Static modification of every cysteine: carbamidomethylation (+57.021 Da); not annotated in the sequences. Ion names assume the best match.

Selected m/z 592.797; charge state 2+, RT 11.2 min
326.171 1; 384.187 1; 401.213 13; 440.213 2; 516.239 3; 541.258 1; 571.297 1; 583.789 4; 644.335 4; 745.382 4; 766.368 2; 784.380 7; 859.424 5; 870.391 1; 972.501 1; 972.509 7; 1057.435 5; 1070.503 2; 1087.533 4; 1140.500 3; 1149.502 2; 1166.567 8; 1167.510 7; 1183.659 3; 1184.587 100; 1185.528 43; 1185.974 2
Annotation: 401.213: y3 +PER, 516.239: y4 +D, 644.335: y5 +K, 745.382: y6 +T, 859.424: y7 +N, 972.509: y8 +L, 1087.533: y9 +D, 326.171: b3 +PDL, 440.213: b4 +N, 541.258: b5 +T, 784.380: b7 +KD, 384.187: y3-17, 1070.503: y9-17, 766.368: b7-18, 583.789: precursor-18^2, 1184.587: precursor
ID: PDLNTKDPER
Match confidence: high
Other contenders: none close
Modifications: none; Molecular formula: C49H81N15O19; Calculated mass: 1183.5833 Da; Share of listed intensity explained: 68%; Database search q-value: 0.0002; Source protein: Large ribosomal subunit protein uL11 (rplK, B2UQY6); Residues: 114-123; Organism: Akkermansia muciniphila; Observed mass: 1183.579 Da; Cleavage: one end was not made by the enzyme; Residues the ladder does not order: P8-R10

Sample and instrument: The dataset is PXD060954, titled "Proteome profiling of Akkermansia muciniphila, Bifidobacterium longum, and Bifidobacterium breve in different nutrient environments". Sample: Akkermansia muciniphila ATCC BAA-835. Sample details: strain: ATCC BAA-835; treatment: monoculture; medium: BHI base medium; material: cell pellet; time: 24 h. Enzyme used for proteolysis: trypsin. Analysis was carried out on timsTOF Pro.